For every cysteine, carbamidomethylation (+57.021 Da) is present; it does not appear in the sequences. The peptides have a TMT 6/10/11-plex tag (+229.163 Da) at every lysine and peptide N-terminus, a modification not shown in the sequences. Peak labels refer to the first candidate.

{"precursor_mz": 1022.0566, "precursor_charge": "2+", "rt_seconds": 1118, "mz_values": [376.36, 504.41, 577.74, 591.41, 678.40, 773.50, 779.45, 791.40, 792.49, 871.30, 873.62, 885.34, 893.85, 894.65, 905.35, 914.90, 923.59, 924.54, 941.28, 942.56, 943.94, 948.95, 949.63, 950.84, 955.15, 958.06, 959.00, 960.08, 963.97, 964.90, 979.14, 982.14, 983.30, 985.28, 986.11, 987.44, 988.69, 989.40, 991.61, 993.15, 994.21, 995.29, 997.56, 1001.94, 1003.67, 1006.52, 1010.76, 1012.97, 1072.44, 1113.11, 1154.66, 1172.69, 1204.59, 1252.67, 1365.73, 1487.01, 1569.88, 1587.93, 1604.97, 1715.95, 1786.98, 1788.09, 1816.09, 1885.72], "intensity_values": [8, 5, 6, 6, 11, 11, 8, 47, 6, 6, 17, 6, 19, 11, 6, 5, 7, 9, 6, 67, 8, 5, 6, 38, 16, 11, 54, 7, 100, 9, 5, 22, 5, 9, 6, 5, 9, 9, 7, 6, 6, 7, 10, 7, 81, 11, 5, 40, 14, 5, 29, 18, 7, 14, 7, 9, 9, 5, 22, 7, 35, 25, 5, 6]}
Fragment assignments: 376.36 y1, 504.41 y2, 591.41 y3, 678.40 y4, 773.50 y5-H2O, 779.45 y11-H3PO4 2+, 791.40 y5, 792.49 y5 iso1, 873.62 b5, 942.56 b6-H3PO4, 1003.67 y7, 1012.97 p-H2O 2+, 1154.66 b8-H3PO4, 1252.67 b8, 1365.73 b9, 1487.01 y10-H3PO4, 1569.88 b12-H3PO4
Call: GTAGKS[+79.9663]PDLSSQK
Conf.: 0.99
Modified residues: phosphorylation on S6
Elemental formula: C76[13C]12H151N19[15N]3O30P
Theoretical neutral mass: 2042.1018 Da
Source protein: 1-phosphatidylinositol 3-phosphate 5-kinase (PIKFYVE, Q9Y2I7)
Precursor neutral mass: 2042.099 Da

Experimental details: Source species: Homo sapiens. Sample conditions: strain: HEK293T; material: cells; extract: phosphopeptide enrichment (Fe-NTA); fraction: 6. Digestion protease: trypsin. Fragmentation was carried out by CID, with Orbitrap Fusion Lumos as the instrument. Expect fragment mass errors of up to 0.5 m/z.